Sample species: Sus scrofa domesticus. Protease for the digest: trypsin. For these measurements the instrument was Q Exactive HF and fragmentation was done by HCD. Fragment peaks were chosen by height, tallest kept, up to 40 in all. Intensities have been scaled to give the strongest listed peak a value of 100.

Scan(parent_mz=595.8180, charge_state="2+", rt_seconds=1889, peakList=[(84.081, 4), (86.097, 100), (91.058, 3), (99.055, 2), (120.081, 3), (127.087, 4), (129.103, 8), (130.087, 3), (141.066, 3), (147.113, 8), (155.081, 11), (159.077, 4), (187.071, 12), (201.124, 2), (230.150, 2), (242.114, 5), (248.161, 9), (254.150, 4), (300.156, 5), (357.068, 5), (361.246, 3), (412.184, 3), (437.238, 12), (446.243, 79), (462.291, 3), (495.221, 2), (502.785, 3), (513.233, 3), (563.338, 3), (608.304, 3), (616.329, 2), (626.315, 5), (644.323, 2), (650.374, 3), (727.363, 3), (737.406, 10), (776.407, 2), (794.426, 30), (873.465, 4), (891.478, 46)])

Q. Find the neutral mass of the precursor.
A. 1189.621 Da [(m/z − 1.00728) × 2].

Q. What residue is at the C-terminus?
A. The residue is lysine (K).

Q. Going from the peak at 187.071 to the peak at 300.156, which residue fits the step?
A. They sit 113.085 apart, and that matches leucine or isoleucine (L/I) (residue mass 113.084).

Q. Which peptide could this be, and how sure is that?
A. ADLPGSSTTLTK
Estimated probability: 99%

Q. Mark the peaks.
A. 86.10 is immonium L/I, 446.24 is y9++, 891.48 is y9+, 794.43 is y8+, 187.07 is b2+, 437.24 is y9-H2O++, 155.08 is PG internal, 737.41 is y7+, 248.16 is y2+, 129.10 is y1-H2O+, 147.11 is y1+, 300.16 is b3+, 242.11 is PGS internal, 84.08 is immonium K-NH3, 127.09 is PG-CO internal, 159.08 is a2+, 873.47 is y9-H2O+, 361.25 is y3+, 563.34 is y5+, 462.29 is y4+, 130.09 is y1-NH3+, 650.37 is y6+, 502.79 is y10++, 230.15 is y2-H2O+

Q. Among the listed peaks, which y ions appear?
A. y1, y2, y3, y4, y5, y6, y7, y8, y9 and y10.

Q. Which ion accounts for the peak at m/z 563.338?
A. m/z 563.338 corresponds to y5+, i.e. the last 5 residues (TTLTK), charge 1+.

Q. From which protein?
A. Sorbin and SH3 domain containing 2 (A0A8D1EKN5), residues 686 to 697 (shared; other genes: 27).